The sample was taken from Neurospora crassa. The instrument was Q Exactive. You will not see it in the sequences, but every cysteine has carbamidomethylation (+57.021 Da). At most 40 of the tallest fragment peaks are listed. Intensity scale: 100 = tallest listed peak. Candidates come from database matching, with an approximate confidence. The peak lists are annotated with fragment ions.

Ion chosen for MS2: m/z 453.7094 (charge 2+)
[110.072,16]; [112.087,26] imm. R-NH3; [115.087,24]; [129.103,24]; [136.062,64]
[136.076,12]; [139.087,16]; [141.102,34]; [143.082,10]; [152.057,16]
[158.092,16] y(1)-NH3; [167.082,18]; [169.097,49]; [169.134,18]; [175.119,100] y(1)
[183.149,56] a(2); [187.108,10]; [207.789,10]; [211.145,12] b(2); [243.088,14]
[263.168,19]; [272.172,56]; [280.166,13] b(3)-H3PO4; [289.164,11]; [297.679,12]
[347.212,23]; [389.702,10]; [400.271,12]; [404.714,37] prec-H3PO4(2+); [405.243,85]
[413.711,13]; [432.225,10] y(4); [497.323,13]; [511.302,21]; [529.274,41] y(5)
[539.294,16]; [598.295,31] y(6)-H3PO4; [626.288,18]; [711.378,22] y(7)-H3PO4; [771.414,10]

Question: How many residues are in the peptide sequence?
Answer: Number of residues: 8.

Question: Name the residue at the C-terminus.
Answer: Arginine, written R.

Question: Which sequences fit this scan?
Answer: PIS[Phospho]PAADR [0.99]